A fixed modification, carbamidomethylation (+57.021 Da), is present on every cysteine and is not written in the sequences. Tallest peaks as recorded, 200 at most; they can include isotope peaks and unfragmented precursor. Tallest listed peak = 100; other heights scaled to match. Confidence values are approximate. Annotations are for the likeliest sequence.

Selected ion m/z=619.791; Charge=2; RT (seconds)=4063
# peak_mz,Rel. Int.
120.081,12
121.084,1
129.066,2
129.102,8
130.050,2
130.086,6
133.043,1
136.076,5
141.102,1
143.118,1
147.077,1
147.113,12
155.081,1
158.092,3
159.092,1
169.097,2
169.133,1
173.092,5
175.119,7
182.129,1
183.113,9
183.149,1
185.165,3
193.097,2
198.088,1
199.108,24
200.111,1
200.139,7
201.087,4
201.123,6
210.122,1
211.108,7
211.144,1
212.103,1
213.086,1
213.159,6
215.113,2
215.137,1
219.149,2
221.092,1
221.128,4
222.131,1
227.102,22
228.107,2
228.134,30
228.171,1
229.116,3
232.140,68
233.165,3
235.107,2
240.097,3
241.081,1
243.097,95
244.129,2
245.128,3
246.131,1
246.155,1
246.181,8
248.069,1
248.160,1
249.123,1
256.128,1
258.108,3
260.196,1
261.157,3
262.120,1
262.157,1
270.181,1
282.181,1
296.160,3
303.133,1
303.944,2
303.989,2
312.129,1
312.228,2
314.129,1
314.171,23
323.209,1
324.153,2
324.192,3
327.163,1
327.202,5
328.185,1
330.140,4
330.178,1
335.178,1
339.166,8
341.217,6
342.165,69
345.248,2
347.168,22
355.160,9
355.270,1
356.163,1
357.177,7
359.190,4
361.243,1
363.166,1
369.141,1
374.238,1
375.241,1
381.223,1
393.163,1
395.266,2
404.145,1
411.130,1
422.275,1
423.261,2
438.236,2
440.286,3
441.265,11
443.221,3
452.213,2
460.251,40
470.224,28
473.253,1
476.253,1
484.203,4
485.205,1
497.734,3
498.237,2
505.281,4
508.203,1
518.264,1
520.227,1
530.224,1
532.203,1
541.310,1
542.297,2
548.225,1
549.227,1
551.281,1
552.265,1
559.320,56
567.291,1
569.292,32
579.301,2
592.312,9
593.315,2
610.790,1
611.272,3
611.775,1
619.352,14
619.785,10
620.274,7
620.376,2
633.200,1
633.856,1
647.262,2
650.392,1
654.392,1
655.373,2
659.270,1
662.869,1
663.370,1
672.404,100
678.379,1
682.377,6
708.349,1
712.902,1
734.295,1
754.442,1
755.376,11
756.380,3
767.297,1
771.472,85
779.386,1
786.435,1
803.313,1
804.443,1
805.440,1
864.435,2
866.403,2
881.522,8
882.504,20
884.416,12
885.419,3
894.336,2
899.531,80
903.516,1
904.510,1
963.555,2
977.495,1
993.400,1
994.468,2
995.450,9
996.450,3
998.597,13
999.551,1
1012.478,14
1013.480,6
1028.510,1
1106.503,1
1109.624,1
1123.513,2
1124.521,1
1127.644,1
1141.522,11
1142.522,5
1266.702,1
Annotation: 147.11 y1+ +K, 246.18 y2+ +V, 345.25 y3+ +V, 505.28 y4+ +C, 592.31 y5+ +S, 755.38 y6+ +Y, 884.42 y7+ +E, 1012.48 y8+ +Q, 1141.52 y9+ +E, 227.10 b2+ +PE, 355.16 b3+ +Q, 484.20 b4+ +E, 647.26 b5+ +Y, 734.30 b6+ +S, 894.34 b7+ +C, 993.40 b8+ +V, 129.10 y1-H2O+, 130.09 y1-NH3+, 228.17 y2-H2O+, 866.40 y7-H2O+, 994.47 y8-H2O+, 995.45 y8-NH3+, 497.73 y8-H2O++, 1123.51 y9-H2O+, 199.11 a2+, 327.16 a3+, 610.79 prec-H2O++, 611.27 prec-NH3++, 619.79 prec++, 133.04 immonium C(cam), 136.08 immonium Y, 200.11 a2+ M+1, 228.11 b2+ M+1, 356.16 b3+ M+1, 485.21 b4+ M+1, 498.24 y8-H2O++ M+1, 593.32 y5+ M+1, 611.78 prec-NH3++ M+1, 756.38 y6+ M+1, 885.42 y7+ M+1, 996.45 y8-NH3+ M+1, 1013.48 y8+ M+1, 1124.52 y9-H2O+ M+1, 1142.52 y9+ M+1
Leading candidate: PEQEYSCVVK (0.99)
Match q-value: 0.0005
Organism: Homo sapiens
Neutral mass: 1237.567 Da

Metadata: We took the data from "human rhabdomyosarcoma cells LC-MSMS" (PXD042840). Species: Homo sapiens. The sample: run type: blank. The enzyme used for digestion was trypsin. MS2 spectra: HCD, acquired on Q Exactive HF.